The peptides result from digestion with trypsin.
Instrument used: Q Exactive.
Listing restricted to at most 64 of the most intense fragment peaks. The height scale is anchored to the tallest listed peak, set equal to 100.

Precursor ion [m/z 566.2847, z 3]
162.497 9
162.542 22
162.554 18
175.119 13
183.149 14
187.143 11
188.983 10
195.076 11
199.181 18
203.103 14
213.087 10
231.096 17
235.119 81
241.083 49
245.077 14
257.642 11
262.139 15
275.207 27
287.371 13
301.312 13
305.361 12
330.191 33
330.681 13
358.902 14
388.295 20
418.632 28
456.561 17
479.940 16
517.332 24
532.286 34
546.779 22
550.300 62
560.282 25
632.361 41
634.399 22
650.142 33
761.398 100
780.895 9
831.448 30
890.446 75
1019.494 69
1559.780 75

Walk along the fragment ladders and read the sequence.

The precursor sits at m/z 566.2847 with charge 3+, so the neutral mass is 1695.832 Da.

From a start of water plus a proton (19.018), the y ions read from the C-terminal end:
y2 275.207: +256.189 = tentatively K + K
y3 388.295: +113.088 = L/I
y4 517.332: +129.037 = E
y5 632.361: +115.029 = D
y6 761.398: +129.037 = E
y7 890.446: +129.048 = E
y8 1019.494: +129.048 = E
y 1559.780: +540.286 = an unresolved gap
The whole peptide (MH+) lies 137.06 above the last y ion, matching H

b series, reading in from the N-terminus, initial value a proton (1.007):
b2 235.119: +234.112 = possibly A + Y, or F + S, or H + P (order not shown)
b 550.300: +315.181 = an unresolved gap

Joining the ladders at b 235.119 and y 1559.780: 97.05 = P
Joining the ladders at b 550.300 and y 1019.494: 128.05 = Q

These steps get as far as HP<gap 315.181>QEEEDEL<gap 256.189>, leaving the gaps open. Mass does not tell L from I, so L stands for either.

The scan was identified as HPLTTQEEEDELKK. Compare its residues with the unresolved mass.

315.181 Da is LTT, whose residues add up to 315.179.
256.189 Da is KK, whose residues add up to 256.190.
Peptide mass: 1695.832 Da (calculated).

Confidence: 99%
Peak assignments:
203.103 → TT internal
235.119 → b2
245.077 → ED internal
275.207 → y2
330.191 → b3-H2O
330.681 → b6-H2O(2+)
388.295 → y3
517.332 → y4
532.286 → b5-H2O
550.300 → b5
560.282 → precursor-H2O(3+)
632.361 → y5
761.398 → y6
890.446 → y7
1019.494 → y8
1559.780 → y13